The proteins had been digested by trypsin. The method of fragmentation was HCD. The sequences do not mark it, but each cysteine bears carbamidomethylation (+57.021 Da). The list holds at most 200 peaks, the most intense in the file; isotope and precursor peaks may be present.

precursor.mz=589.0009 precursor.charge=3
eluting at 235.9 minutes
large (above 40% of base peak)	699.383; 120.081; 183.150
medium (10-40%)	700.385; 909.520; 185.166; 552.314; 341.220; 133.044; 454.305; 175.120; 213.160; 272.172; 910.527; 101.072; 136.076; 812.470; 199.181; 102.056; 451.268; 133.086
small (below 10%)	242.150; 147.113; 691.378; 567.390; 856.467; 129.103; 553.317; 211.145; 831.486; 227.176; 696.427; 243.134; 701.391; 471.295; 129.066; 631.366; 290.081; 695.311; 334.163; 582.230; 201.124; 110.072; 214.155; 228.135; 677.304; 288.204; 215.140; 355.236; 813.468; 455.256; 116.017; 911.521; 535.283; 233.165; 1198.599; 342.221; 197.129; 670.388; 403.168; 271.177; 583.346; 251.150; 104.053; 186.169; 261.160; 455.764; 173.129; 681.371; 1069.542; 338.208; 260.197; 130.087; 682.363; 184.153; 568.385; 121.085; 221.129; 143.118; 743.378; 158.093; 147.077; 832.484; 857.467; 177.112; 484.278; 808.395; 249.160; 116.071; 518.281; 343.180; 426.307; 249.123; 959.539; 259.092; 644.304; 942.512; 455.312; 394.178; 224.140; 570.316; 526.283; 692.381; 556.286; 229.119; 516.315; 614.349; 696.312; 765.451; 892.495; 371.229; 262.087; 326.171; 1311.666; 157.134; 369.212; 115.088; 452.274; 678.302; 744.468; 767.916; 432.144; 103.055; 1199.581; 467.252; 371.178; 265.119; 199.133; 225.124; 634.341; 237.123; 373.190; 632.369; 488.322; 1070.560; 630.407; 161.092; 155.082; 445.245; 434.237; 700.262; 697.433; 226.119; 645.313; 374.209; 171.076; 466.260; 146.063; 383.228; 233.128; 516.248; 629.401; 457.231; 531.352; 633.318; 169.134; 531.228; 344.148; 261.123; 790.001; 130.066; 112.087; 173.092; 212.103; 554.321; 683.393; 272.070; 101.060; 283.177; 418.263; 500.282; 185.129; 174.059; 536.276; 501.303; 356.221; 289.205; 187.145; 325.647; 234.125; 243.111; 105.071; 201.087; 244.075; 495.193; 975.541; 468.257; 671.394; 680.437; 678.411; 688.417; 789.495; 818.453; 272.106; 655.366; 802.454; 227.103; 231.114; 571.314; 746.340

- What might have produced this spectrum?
  * LVQLIECPIFTYLR	firm, 99%

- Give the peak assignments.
  immonium Q (101.072); immonium E (102.056); immonium R-NH3 (112.087); immonium F (120.081); immonium F isotope (121.085); immonium C(cam) (133.044); immonium Y (136.076); y1-NH3 (158.093); y1 (175.120); int(PI-CO) (183.150); int(PI-CO) isotope (184.153); a2 (185.166); a2 isotope (186.169); int(LI-CO) (199.181); int(PI) (211.145); b2 (213.160); int(QL-CO) (214.155); int(IE-CO) (215.140); int(FT-CO) (221.129); int(IE-H2O) (225.124); int(LI) (227.176); int(VQ) (228.135); int(FT-H2O) (231.114); int(IF-CO) (233.165); int(TY-CO) (237.123); int(QL) (242.150); int(IE) (243.134); int(FT) (249.123); int(IF) (261.160); int(EC-CO) (262.087); int(TY) (265.119); y2-NH3 (271.177); int(EC-H2O) (272.070); y2 (288.204); y2 isotope (289.205); int(EC) (290.081); int(LIE-H2O) (338.208); b3 (341.220); b3 isotope (342.221); int(QLI) (355.236); int(LIE) (356.221); int(CPI) (371.178); int(IEC) (403.168); a4 (426.307); y3-NH3 (434.237); y3 (451.268); y3 isotope (452.274); b4 (454.305); b4 isotope (455.312); int(QLIE) (484.278); int(LIEC) (516.248); y12^3+ (518.281); y8-H2O^2+ (526.283); y8^2+ (535.283); y4 (552.314); y4 isotope (553.317); y4 2nd isotope (554.321); b5 (567.390); b6-H2O (678.411); y5-H2O (681.371); y5-NH3 (682.363); b6 (696.427); b6 isotope (697.433); y5 (699.383); y5 isotope (700.385); y5 2nd isotope (701.391); y12-H2O^2+ (767.916); y6 (812.470); y6 isotope (813.468); b7 (856.467); b7 isotope (857.467); y7-NH3 (892.495); y7 (909.520); y7 isotope (910.527); y8 (1069.542); y9 (1198.599); y10 (1311.666)